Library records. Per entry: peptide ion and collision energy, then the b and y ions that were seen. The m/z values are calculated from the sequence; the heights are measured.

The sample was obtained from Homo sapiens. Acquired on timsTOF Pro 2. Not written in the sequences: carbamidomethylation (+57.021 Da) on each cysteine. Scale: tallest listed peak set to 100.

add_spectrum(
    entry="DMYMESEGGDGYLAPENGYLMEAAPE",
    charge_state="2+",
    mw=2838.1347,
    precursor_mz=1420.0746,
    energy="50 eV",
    peaks=[(245.113,46.1,"y(2)"),(647.271,33.8,"y(6)"),(760.355,38.5,"y(7)"),(886.296,36.9,"b(7)"),(1000.339,15.4,"b(9)"),(1094.482,50.8,"y(10)"),(1320.578,84.6,"y(12)"),(1335.450,69.2,"b(12)"),(1391.615,81.5,"y(13)"),(1448.534,35.4,"b(13)"),(1504.699,100.0,"y(14)"),(1519.572,60.0,"b(14)")]
)

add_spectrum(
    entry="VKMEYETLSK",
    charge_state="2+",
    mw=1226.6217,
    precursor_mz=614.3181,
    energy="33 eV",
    peaks=[(359.211,45.5,"b(3)"),(448.277,100.0,"y(4)"),(577.319,25.0,"y(5)"),(740.383,77.3,"y(6)"),(869.425,86.4,"y(7)"),(994.491,45.5,"b(8)"),(1000.466,59.1,"y(8)")]
)

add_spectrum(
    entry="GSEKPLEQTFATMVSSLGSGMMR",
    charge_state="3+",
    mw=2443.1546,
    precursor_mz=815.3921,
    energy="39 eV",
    peaks=[(306.159,29.0,"y(2)"),(402.198,10.0,"b(4)"),(435.222,60.0,"b(8)(2+)"),(437.200,37.0,"y(3)"),(463.215,37.0,"y(9)(2+)"),(485.746,60.0,"b(9)(2+)"),(494.221,49.0,"y(4)"),(499.251,11.0,"b(5)"),(559.280,63.0,"b(10)(2+)"),(581.253,100.0,"y(5)"),(594.798,60.0,"b(11)(2+)"),(612.335,30.0,"b(6)"),(638.275,84.0,"y(6)"),(645.322,48.0,"b(12)(2+)"),(710.842,61.0,"b(13)(2+)"),(741.378,45.0,"b(7)"),(751.359,45.0,"y(7)"),(760.377,14.0,"b(14)(2+)"),(803.893,45.0,"b(15)(2+)"),(838.391,58.0,"y(8)"),(869.436,89.0,"b(8)"),(925.423,55.0,"y(9)"),(970.484,43.0,"b(9)"),(1024.491,47.0,"y(10)"),(1117.552,20.0,"b(10)"),(1155.532,23.0,"y(11)"),(1188.589,61.0,"b(11)"),(1256.580,10.0,"y(12)"),(1289.637,40.0,"b(12)"),(1327.617,10.0,"y(13)")]
)

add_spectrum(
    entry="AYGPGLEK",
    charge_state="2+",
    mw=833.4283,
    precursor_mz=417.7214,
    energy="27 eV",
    peaks=[(147.113,12.4,"y(1)"),(235.108,6.7,"b(2)"),(276.155,14.7,"y(2)"),(389.239,18.8,"y(3)"),(446.203,6.9,"b(5)"),(446.261,12.8,"y(4)"),(543.314,39.7,"y(5)"),(600.335,100.0,"y(6)"),(763.398,3.5,"y(7)")]
)

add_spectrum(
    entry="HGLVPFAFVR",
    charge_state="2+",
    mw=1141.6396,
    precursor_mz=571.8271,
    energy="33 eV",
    peaks=[(195.088,32.1,"b(2)"),(308.172,47.8,"b(3)"),(407.240,47.8,"b(4)"),(492.293,27.7,"y(4)"),(504.293,12.5,"b(5)"),(639.361,12.5,"y(5)"),(651.361,23.4,"b(6)"),(722.398,12.0,"b(7)"),(736.414,100.0,"y(6)"),(835.482,50.0,"y(7)"),(869.467,19.0,"b(8)"),(948.567,25.5,"y(8)"),(1005.588,74.5,"y(9)")]
)

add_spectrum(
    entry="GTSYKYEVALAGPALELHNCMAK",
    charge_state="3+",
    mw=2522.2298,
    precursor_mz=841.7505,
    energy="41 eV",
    peaks=[(349.190,14.3,"y(3)"),(380.665,59.2,"y(6)(2+)"),(437.207,27.5,"y(7)(2+)"),(500.243,86.7,"b(9)(2+)"),(501.728,27.5,"y(8)(2+)"),(509.221,70.4,"y(4)"),(556.785,33.7,"b(10)(2+)"),(558.270,38.8,"y(9)(2+)"),(592.303,38.8,"b(11)(2+)"),(593.789,13.3,"y(10)(2+)"),(620.814,46.9,"b(12)(2+)"),(623.264,47.9,"y(5)"),(642.315,47.9,"y(11)(2+)"),(670.826,30.6,"y(12)(2+)"),(700.330,23.5,"b(6)"),(706.345,29.6,"y(13)(2+)"),(760.323,27.5,"y(6)"),(762.887,54.1,"y(14)(2+)"),(798.405,100.0,"y(15)(2+)"),(829.373,26.5,"b(7)"),(847.939,33.7,"y(16)(2+)"),(873.407,64.3,"y(7)"),(912.461,11.2,"y(17)(2+)"),(928.441,21.4,"b(8)"),(993.992,52.1,"y(18)(2+)"),(999.478,29.6,"b(9)"),(1002.450,78.6,"y(8)"),(1058.040,27.5,"y(19)(2+)"),(1112.562,10.2,"b(10)"),(1115.534,10.2,"y(9)"),(1139.572,47.9,"y(20)(2+)"),(1183.599,60.2,"b(11)"),(1186.571,10.2,"y(10)"),(1240.621,79.6,"b(12)"),(1283.624,23.5,"y(11)"),(1340.645,38.8,"y(12)"),(1411.682,22.4,"y(13)")]
)

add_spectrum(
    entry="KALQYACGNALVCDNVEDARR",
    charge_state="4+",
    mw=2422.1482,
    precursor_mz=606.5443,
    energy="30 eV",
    peaks=[(430.223,96.5,"y(7)(2+)"),(539.261,38.6,"b(10)(2+)"),(567.751,57.9,"y(9)(2+)"),(604.345,8.8,"b(5)"),(617.286,39.5,"y(10)(2+)"),(646.327,21.1,"y(5)"),(673.828,8.8,"y(11)(2+)"),(709.346,25.4,"y(12)(2+)"),(766.368,63.1,"y(13)(2+)"),(794.878,100.0,"y(14)(2+)"),(874.894,23.7,"y(15)(2+)"),(974.465,10.5,"y(8)"),(1077.515,29.0,"b(10)")]
)

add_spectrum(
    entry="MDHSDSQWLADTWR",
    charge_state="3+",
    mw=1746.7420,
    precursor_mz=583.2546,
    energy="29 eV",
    peaks=[(361.198,17.6,"y(2)"),(384.134,39.6,"b(3)"),(462.246,40.3,"y(3)"),(494.185,25.1,"b(8)(2+)"),(577.273,50.9,"y(4)"),(586.193,6.3,"b(5)"),(648.310,100.0,"y(5)"),(673.225,7.6,"b(6)"),(761.394,13.2,"y(6)"),(801.283,45.3,"b(7)"),(947.473,18.2,"y(7)"),(987.362,30.2,"b(8)"),(1100.447,13.8,"b(9)")]
)

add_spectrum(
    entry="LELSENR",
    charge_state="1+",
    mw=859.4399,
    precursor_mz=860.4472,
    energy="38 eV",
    peaks=[(289.162,19.0,"y(2)"),(443.250,31.7,"b(4)"),(505.237,34.9,"y(4)"),(572.293,17.5,"b(5)"),(618.321,100.0,"y(5)")]
)

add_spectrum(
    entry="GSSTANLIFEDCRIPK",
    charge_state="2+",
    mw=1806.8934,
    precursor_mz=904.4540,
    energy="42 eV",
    peaks=[(244.166,100.0,"y(2)"),(357.250,16.2,"y(3)"),(404.178,29.7,"b(5)"),(513.351,13.5,"y(4)"),(518.221,62.2,"b(6)"),(631.305,100.0,"b(7)"),(673.381,33.8,"y(5)"),(744.389,87.8,"b(8)"),(917.451,16.2,"y(7)"),(1064.519,81.1,"y(8)"),(1177.603,98.6,"y(9)"),(1290.688,67.6,"y(10)"),(1564.742,66.2,"b(14)")]
)

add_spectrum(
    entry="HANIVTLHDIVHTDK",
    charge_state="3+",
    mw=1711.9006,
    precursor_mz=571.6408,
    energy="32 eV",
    peaks=[(323.146,63.8,"b(3)"),(363.187,10.5,"y(3)"),(436.230,62.8,"b(4)"),(443.748,23.8,"b(8)(2+)"),(482.746,39.0,"y(8)(2+)"),(500.246,26.7,"y(4)"),(501.262,62.8,"b(9)(2+)"),(535.299,9.5,"b(5)"),(557.804,56.2,"b(10)(2+)"),(599.315,19.0,"y(5)"),(607.338,20.9,"b(11)(2+)"),(636.346,58.1,"b(6)"),(639.346,23.8,"y(11)(2+)"),(675.867,100.0,"b(12)(2+)"),(712.399,21.9,"y(6)"),(749.430,46.7,"b(7)"),(827.426,31.4,"y(7)"),(964.485,11.4,"y(8)"),(1077.569,51.4,"y(9)"),(1178.616,40.0,"y(10)"),(1213.669,46.7,"b(11)"),(1277.685,31.4,"y(11)")]
)

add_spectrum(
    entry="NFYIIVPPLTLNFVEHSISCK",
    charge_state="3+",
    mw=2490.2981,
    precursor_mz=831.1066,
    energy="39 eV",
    peaks=[(262.119,51.1,"b(2)"),(394.175,72.8,"y(3)"),(425.182,100.0,"b(3)"),(538.266,27.2,"b(4)"),(871.451,84.8,"y(15)(2+)"),(920.985,47.8,"y(16)(2+)"),(1106.530,48.9,"y(9)"),(1547.789,42.4,"y(13)")]
)